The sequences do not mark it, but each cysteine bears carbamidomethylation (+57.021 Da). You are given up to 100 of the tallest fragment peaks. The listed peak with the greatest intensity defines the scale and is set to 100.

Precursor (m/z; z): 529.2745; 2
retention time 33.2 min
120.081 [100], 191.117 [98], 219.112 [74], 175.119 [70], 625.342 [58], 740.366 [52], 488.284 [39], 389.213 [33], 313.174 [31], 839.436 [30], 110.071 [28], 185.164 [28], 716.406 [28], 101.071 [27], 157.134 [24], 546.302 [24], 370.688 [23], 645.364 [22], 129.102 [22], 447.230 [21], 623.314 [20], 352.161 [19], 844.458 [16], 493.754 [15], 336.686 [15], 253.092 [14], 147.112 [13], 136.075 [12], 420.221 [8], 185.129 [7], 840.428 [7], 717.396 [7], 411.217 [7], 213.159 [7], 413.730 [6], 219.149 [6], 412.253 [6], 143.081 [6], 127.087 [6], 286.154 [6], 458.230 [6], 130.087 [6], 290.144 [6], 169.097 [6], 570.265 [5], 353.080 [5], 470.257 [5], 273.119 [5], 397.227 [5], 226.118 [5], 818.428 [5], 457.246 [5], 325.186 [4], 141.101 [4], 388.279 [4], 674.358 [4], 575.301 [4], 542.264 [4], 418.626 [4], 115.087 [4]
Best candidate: AFVDHVVDR - 0.99
Modifications: none
Chemical formula: C47H72N14O14
Measured neutral mass: 1056.534 Da
Ion assignments: 110.071 = immonium H, 120.081 = immonium F, 175.119 = y1, 191.117 = a2, 219.112 = b2, 253.092 = internal-DH, 273.119 = y2-NH3, 290.144 = y2, 313.174 = y5²⁺, 352.161 = internal-VDH, 370.688 = y6²⁺, 389.213 = y3, 411.217 = y7-H2O²⁺, 420.221 = y7²⁺, 488.284 = y4, 493.754 = y8²⁺, 570.265 = b5, 625.342 = y5, 740.366 = y6, 839.436 = y7

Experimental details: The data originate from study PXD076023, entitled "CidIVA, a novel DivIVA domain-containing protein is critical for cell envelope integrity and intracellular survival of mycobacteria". Recorded for this sample: organism: Mycobacterium smegmatis; material: cell lysate immunoprecipitate; treatment: anti-FLAG pull-down; time: 12 h growth. The proteins underwent trypsin digestion. The mass spectrometer used was orbitrap, with HCD as the fragmentation method.